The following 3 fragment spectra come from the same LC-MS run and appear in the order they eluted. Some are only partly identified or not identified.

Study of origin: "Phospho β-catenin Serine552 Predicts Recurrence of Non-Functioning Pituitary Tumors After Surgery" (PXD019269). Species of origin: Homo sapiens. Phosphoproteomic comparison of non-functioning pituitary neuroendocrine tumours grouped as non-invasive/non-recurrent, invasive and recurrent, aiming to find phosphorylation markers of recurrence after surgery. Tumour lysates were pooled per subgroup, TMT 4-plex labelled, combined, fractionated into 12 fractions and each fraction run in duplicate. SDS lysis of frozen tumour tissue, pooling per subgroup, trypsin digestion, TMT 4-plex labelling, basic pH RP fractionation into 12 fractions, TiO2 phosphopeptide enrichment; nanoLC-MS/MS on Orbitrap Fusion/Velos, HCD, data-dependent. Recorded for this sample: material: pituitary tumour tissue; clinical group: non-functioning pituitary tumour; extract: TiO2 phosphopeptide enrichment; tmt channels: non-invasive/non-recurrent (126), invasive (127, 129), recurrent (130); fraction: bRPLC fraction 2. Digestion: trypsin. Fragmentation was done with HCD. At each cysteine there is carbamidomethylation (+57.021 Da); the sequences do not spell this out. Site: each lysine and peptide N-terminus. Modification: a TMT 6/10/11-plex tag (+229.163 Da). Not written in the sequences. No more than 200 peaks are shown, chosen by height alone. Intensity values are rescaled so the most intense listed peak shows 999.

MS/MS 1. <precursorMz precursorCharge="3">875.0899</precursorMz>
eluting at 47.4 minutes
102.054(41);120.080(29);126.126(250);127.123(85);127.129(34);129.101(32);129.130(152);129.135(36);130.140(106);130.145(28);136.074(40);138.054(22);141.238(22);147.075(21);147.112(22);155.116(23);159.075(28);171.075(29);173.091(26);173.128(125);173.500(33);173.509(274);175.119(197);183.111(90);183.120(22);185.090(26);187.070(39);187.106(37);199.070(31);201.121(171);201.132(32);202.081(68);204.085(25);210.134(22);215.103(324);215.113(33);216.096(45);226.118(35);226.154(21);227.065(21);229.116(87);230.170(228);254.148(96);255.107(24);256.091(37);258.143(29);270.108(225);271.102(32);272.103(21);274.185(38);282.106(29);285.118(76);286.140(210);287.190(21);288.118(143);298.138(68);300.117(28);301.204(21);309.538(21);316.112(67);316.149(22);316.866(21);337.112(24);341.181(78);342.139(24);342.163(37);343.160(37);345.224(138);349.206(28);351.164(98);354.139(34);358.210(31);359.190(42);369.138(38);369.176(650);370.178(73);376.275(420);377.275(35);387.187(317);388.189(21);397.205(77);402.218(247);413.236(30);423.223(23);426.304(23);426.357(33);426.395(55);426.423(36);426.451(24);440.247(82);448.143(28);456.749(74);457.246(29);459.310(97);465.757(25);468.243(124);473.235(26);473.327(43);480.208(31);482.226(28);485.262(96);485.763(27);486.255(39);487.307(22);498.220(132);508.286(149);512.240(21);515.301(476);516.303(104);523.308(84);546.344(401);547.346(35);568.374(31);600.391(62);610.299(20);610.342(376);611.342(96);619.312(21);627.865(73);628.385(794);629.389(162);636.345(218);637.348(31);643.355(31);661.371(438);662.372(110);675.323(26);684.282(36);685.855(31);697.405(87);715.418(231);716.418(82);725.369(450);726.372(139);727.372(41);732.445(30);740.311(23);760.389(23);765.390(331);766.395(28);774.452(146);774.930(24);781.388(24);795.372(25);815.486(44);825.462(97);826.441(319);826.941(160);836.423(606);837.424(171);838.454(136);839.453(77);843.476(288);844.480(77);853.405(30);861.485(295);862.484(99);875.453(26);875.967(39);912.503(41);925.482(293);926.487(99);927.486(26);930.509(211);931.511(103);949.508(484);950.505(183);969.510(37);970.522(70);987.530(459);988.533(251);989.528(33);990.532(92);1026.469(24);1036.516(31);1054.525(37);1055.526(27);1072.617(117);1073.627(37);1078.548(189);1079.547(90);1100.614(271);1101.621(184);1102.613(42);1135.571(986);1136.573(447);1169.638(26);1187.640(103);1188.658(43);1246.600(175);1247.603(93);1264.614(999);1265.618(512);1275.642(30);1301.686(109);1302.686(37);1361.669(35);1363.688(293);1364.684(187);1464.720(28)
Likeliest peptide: GDIISQSGLSNS[Phospho]TESLDSM[Oxidation]K (prob. 75%); GDIISQSGLSNST[Phospho]ESLDSM[Oxidation]K (prob. 20%)
These differ only in where the modification sits.
Protein's organism: Homo sapiens
Assignments for the leading candidate:
m/z 102.054: imm(E)
m/z 126.126: tag reporter
m/z 127.123: tag reporter
m/z 127.129: tag reporter
m/z 129.130: tag reporter
m/z 129.135: tag reporter
m/z 130.140: tag reporter
m/z 130.145: tag reporter
m/z 230.170: intact tag
m/z 258.143: internal SGL
m/z 287.190: b(1)+
m/z 298.138: internal SLD-H2O
m/z 316.149: internal SLD
m/z 376.275: y(1)+
m/z 377.275: y(1)+ 13C
m/z 402.218: b(2)+
m/z 459.310: y(2)-CH4SO+
m/z 487.307: a(3)+
m/z 515.301: b(3)+
m/z 516.303: b(3)+ 13C
m/z 523.308: y(2)+
m/z 546.344: y(3)-CH4SO+
m/z 547.346: y(3)-CH4SO+ 13C
m/z 600.391: a(4)+
m/z 610.342: y(3)+
m/z 611.342: y(3)+ 13C
m/z 628.385: b(4)+
m/z 629.389: b(4)+ 13C
m/z 661.371: y(4)-CH4SO+
m/z 662.372: y(4)-CH4SO+ 13C
m/z 697.405: b(5)-H2O+
m/z 715.418: b(5)+
m/z 716.418: b(5)+ 13C
m/z 725.369: y(4)+
m/z 726.372: y(4)+ 13C
m/z 727.372: y(4)+ 13C2
m/z 774.452: y(5)-CH4SO+
m/z 815.486: a(6)+
m/z 825.462: b(6)-H2O+
m/z 838.454: y(5)+
m/z 839.453: y(5)+ 13C
m/z 843.476: b(6)+
m/z 844.480: b(6)+ 13C
m/z 861.485: y(6)-CH4SO+
m/z 862.484: y(6)-CH4SO+ 13C
m/z 912.503: b(7)-H2O+
m/z 925.482: y(6)+
m/z 926.487: y(6)+ 13C
m/z 927.486: y(6)+ 13C2
m/z 930.509: b(7)+
m/z 931.511: b(7)+ 13C
m/z 987.530: b(8)+
m/z 988.533: b(8)+ 13C
m/z 989.528: b(8)+ 13C2
m/z 990.532: y(7)-CH4SO+
m/z 1036.516: y(7)-H2O+
m/z 1054.525: y(7)+
m/z 1055.526: y(7)+ 13C
m/z 1072.617: a(9)+
m/z 1073.627: a(9)+ 13C
m/z 1100.614: b(9)+
m/z 1101.621: b(9)+ 13C
m/z 1169.638: b(10)-H2O+
m/z 1187.640: b(10)+
m/z 1301.686: b(11)+
m/z 1302.686: b(11)+ 13C

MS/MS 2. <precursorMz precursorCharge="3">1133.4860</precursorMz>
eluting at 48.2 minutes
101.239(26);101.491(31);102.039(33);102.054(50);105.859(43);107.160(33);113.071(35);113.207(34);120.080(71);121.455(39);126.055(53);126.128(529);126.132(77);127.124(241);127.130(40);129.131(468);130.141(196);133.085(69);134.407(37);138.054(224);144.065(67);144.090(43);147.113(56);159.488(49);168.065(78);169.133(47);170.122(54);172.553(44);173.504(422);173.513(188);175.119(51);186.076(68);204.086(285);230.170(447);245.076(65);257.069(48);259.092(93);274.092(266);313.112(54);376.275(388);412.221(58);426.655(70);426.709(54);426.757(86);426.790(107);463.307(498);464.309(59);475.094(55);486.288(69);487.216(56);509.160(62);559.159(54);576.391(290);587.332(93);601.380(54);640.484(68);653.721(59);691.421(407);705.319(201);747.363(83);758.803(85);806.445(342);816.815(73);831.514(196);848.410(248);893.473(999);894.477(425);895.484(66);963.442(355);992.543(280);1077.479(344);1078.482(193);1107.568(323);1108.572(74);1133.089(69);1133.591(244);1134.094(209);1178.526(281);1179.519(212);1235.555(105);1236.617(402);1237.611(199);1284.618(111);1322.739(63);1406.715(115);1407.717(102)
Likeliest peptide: QQTCTDNTGDS[Phospho]DDSASGIEDVSDDLSK (prob. 55%); QQTCTDNTGDSDDS[Phospho]ASGIEDVSDDLSK (prob. 25%); QQTCTDNTGDSDDSAS[Phospho]GIEDVSDDLSK (prob. 20%)
These differ only in where the modification sits.
Protein's organism: Homo sapiens
Assignments for the leading candidate:
m/z 102.054: imm(E)
m/z 126.128: tag reporter
m/z 126.132: tag reporter
m/z 127.124: tag reporter
m/z 127.130: tag reporter
m/z 129.131: tag reporter
m/z 130.141: tag reporter
m/z 230.170: intact tag
m/z 245.076: internal ED
m/z 376.275: y(1)+
m/z 463.307: y(2)+
m/z 464.309: y(2)+ 13C
m/z 486.288: b(2)+
m/z 576.391: y(3)+
m/z 587.332: b(3)+
m/z 691.421: y(4)+
m/z 747.363: b(4)+
m/z 806.445: y(5)+
m/z 848.410: b(5)+
m/z 893.473: y(6)+
m/z 894.477: y(6)+ 13C
m/z 895.484: y(6)+ 13C2
m/z 963.442: b(6)+
m/z 992.543: y(7)+
m/z 1077.479: b(7)+
m/z 1078.482: b(7)+ 13C
m/z 1107.568: y(8)+
m/z 1108.572: y(8)+ 13C
m/z 1178.526: b(8)+
m/z 1235.555: b(9)+
m/z 1236.617: y(9)+
m/z 1237.611: y(9)+ 13C
m/z 1406.715: y(11)+
m/z 1407.717: y(11)+ 13C

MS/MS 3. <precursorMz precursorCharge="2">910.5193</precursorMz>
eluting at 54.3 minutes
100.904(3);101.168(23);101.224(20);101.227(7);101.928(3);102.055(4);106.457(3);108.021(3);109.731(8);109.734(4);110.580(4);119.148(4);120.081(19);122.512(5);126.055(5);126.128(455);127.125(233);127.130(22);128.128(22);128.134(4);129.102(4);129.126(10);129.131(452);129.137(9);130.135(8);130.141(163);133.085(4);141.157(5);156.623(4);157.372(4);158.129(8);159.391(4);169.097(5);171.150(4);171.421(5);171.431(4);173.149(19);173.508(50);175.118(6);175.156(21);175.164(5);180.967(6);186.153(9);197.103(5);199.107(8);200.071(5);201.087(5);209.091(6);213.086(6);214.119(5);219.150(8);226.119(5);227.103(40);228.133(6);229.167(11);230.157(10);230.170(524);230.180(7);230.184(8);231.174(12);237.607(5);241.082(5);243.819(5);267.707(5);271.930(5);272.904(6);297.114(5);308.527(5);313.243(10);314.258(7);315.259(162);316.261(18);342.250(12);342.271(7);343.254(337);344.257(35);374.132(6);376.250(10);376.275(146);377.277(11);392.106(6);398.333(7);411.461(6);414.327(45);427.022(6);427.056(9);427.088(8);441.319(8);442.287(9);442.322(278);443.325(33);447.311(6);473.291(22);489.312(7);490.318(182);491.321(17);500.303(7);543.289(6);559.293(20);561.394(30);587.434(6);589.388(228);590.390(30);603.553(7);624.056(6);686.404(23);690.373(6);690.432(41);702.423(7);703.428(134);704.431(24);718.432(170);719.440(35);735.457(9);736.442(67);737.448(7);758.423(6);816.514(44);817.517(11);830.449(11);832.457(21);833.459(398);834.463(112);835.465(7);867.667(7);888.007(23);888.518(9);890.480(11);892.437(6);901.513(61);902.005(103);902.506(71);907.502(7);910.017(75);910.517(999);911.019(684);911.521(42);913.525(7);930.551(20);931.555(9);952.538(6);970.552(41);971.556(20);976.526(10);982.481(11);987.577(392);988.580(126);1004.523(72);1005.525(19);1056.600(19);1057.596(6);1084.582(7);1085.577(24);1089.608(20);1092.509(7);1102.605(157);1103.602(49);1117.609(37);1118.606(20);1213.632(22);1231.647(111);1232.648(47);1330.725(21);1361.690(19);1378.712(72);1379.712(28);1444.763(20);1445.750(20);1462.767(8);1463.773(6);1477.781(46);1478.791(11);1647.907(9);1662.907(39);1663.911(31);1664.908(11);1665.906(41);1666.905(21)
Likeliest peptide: IVFEDGNINVNK (prob. 99%)
Calculated mass: 1819.0245 Da
Intensity explained: 88%
Bond coverage: 11 of 11
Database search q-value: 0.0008
Protein's organism: Homo sapiens
Assignments:
m/z 102.055: imm(E)
m/z 120.081: imm(F)
m/z 126.128: tag reporter
m/z 127.125: tag reporter
m/z 127.130: tag reporter
m/z 128.128: tag reporter
m/z 128.134: tag reporter
m/z 129.126: tag reporter
m/z 129.131: tag reporter
m/z 129.137: tag reporter
m/z 130.135: tag reporter
m/z 130.141: tag reporter
m/z 214.119: internal NV
m/z 228.133: internal NI
m/z 230.170: intact tag
m/z 231.174: intact tag 13C
m/z 315.259: a(1)+
m/z 316.261: a(1)+ 13C
m/z 343.254: b(1)+
m/z 344.257: b(1)+ 13C
m/z 376.275: y(1)+
m/z 377.277: y(1)+ 13C
m/z 414.327: a(2)+
m/z 442.322: b(2)+
m/z 443.325: b(2)+ 13C
m/z 473.291: y(2)-NH3+
m/z 490.318: y(2)+
m/z 491.321: y(2)+ 13C
m/z 543.289: y(8)-NH3++
m/z 561.394: a(3)+
m/z 589.388: b(3)+
m/z 590.390: b(3)+ 13C
m/z 686.404: y(4)-NH3+
m/z 690.432: a(4)+
m/z 703.428: y(4)+
m/z 704.431: y(4)+ 13C
m/z 718.432: b(4)+
m/z 719.440: b(4)+ 13C
m/z 816.514: y(5)+
m/z 817.517: y(5)+ 13C
m/z 833.459: b(5)+
m/z 834.463: b(5)+ 13C
m/z 835.465: b(5)+ 13C2
m/z 890.480: b(6)+
m/z 901.513: precursor-H2O++
m/z 902.005: precursor-NH3++
m/z 902.506: precursor-NH3++ 13C
m/z 910.517: precursor++
m/z 911.019: precursor++ 13C
m/z 911.521: precursor++ 13C2
m/z 913.525: y(6)-NH3+
m/z 930.551: y(6)+
m/z 931.555: y(6)+ 13C
m/z 970.552: y(7)-NH3+
m/z 971.556: y(7)-NH3+ 13C
m/z 976.526: a(7)+
m/z 987.577: y(7)+
m/z 988.580: y(7)+ 13C
m/z 1004.523: b(7)+
m/z 1005.525: b(7)+ 13C
m/z 1085.577: y(8)-NH3+
m/z 1089.608: a(8)+
m/z 1102.605: y(8)+
m/z 1103.602: y(8)+ 13C
m/z 1117.609: b(8)+
m/z 1118.606: b(8)+ 13C
m/z 1213.632: b(9)-H2O+
m/z 1231.647: b(9)+
m/z 1232.648: b(9)+ 13C
m/z 1330.725: b(10)+
m/z 1361.690: y(10)-NH3+
m/z 1378.712: y(10)+
m/z 1379.712: y(10)+ 13C
m/z 1444.763: b(11)+
m/z 1477.781: y(11)+
m/z 1478.791: y(11)+ 13C